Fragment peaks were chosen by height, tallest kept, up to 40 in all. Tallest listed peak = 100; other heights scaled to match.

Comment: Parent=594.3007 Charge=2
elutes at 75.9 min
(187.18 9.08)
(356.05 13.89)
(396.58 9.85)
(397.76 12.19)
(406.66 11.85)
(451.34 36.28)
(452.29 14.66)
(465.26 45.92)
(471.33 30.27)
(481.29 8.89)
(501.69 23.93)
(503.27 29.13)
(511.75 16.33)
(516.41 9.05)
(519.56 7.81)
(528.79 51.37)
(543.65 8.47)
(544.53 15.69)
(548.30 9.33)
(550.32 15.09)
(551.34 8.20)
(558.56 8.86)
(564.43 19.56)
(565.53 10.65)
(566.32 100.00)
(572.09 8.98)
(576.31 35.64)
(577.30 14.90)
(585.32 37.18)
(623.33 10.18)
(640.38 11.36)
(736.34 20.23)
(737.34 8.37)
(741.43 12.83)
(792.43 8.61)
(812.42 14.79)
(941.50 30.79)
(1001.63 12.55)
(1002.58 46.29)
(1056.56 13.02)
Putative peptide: [TMTpro]-GMFTAEDL
Est. probability: 90%
Modified residues: a TMTpro tag on the N-terminus
Elemental formula: C46[13C]7H83N9[15N]2O17S
Theoretical neutral mass: 1186.5865 Da
Bond coverage: 5 of 7
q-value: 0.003
From protein: V-type proton ATPase subunit F (ATP6V1F, Q16864)
Protein's organism: Homo sapiens
Precursor neutral mass: 1186.587 Da
Peptide ends: one end was not made by the enzyme
Explained peaks: 465.26 is a2; 548.30 is y5; 585.32 is p-H2O++; 640.38 is b3; 741.43 is b4; 812.42 is b5; 941.50 is b6; 1056.56 is b7

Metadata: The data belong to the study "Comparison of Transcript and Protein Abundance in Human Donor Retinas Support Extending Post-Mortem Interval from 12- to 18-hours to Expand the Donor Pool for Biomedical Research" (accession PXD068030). Organism of origin: Homo sapiens. Recorded for this sample: material: retina (macular punch inferior to fovea); mixed in multiplex: post-mortem interval 12 h and 18 h, 7 donors; fraction: high pH fraction 21% acetonitrile. Enzymatic digestion was performed using trypsin. The mass spectrometer used was Orbitrap Eclipse, with CID as the fragmentation method. Low-resolution MS/MS; allow 0.5 m/z on fragment masses.